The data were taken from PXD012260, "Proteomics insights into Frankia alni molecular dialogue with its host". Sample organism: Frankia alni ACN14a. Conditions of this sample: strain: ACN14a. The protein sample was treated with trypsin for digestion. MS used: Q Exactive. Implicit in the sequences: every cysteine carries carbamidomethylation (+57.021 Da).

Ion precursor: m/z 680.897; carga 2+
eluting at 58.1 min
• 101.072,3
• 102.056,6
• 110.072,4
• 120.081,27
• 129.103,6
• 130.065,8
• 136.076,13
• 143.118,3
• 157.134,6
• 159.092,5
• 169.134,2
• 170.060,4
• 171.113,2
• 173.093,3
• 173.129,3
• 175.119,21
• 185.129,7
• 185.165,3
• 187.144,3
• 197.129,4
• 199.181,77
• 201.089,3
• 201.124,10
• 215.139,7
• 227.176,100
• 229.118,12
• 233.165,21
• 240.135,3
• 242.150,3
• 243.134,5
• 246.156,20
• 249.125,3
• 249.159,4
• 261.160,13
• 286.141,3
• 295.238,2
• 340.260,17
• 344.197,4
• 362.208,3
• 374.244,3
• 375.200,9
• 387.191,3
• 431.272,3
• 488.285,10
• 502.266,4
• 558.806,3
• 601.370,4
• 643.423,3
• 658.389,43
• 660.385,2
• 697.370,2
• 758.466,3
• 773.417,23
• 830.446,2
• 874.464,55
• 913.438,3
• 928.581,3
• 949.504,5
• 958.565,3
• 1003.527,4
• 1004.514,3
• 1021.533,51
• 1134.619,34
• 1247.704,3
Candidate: LLLFTDGLIEAR, probability 99%
PTMs: none | Formula: C63H105N15O18 | Theoretical neutral mass: 1359.7762 Da | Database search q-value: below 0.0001 | Source protein: Integral membrane protein (FRAAL0362, Q0RTR0) | Location: 293-304 | Observed mass: 1359.779 Da
What each peak is: {"y1 +R": 175.119, "y2 +A": 246.156, "y3 +E": 375.200, "y4 +I": 488.285, "y5 +L": 601.370, "y6 +G": 658.389, "y7 +D": 773.417, "y8 +T": 874.464, "y9 +F": 1021.533, "y10 +L": 1134.619, "y11 +L": 1247.704, "b2 +LL": 227.176, "b3 +L": 340.260, "y9-H2O": 1003.527, "y9-NH3": 1004.514, "y9-H2O^2": 502.266, "y10-H2O^2": 558.806, "a2": 199.181, "internal GL-CO": 143.118, "internal GL": 171.113, "internal EA-CO": 173.093, "internal EA": 201.089, "internal IE-CO": 215.139, "internal LF-CO": 233.165, "internal IE": 243.134, "internal FT": 249.125, "internal LF": 261.160, "internal DGL": 286.141, "internal LFT-H2O": 344.197, "internal LFT": 362.208, "internal LLF": 374.244, "internal TDGL": 387.191, "E immonium": 102.056, "F immonium": 120.081}